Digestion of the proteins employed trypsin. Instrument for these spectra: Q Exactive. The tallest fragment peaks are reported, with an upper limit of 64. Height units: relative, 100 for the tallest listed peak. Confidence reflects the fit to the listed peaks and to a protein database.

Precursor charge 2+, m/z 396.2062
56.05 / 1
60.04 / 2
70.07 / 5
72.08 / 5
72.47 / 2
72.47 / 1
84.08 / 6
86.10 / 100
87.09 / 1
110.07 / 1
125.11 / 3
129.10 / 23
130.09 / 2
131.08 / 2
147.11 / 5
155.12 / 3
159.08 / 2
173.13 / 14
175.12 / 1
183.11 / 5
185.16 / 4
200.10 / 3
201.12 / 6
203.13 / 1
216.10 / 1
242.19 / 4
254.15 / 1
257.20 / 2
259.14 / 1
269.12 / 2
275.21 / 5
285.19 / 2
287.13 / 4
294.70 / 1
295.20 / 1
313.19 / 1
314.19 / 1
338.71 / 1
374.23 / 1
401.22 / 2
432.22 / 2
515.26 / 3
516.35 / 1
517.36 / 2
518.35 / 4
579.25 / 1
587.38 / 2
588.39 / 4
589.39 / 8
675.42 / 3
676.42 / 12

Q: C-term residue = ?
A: R, that is, arginine.

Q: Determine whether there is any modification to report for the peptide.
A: Yes. To be listed: oxidation on M3.

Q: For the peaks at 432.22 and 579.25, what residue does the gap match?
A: The distance between the peaks is 147.03, which fits the residue mass of methionine (M) with oxidation, 147.04.

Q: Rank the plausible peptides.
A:
1. VLM(ox)GAER - 90%

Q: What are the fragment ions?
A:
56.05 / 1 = none
60.04 / 2 = none
70.07 / 5 = none
72.08 / 5 = imm V
72.47 / 2 = none
72.47 / 1 = none
84.08 / 6 = none
86.10 / 100 = imm L/I
87.09 / 1 = none
110.07 / 1 = none
125.11 / 3 = none
129.10 / 23 = none
130.09 / 2 = none
131.08 / 2 = none
147.11 / 5 = none
155.12 / 3 = none
159.08 / 2 = none
173.13 / 14 = none
175.12 / 1 = y(1)+
183.11 / 5 = none
185.16 / 4 = a(2)+
200.10 / 3 = none
201.12 / 6 = none
203.13 / 1 = none
216.10 / 1 = none
242.19 / 4 = none
254.15 / 1 = none
257.20 / 2 = none
259.14 / 1 = none
269.12 / 2 = none
275.21 / 5 = none
285.19 / 2 = none
287.13 / 4 = y(2)-NH3+
294.70 / 1 = none
295.20 / 1 = none
313.19 / 1 = none
314.19 / 1 = none
338.71 / 1 = none
374.23 / 1 = none
401.22 / 2 = none
432.22 / 2 = y(4)+
515.26 / 3 = y(5)-CH4SO+
516.35 / 1 = none
517.36 / 2 = none
518.35 / 4 = none
579.25 / 1 = y(5)+
587.38 / 2 = none
588.39 / 4 = none
589.39 / 8 = none
675.42 / 3 = none
676.42 / 12 = none

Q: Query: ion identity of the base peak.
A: The peak at m/z 86.10 belongs to imm L/I, i.e. the immonium ion of leucine or isoleucine.

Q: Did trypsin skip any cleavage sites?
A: Missed cleavages: none.

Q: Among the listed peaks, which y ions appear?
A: y1, y4 and y5.

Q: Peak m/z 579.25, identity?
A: mz=579.25; ion=y(5)+; description=the last 5 residues (MGAER), charge 1+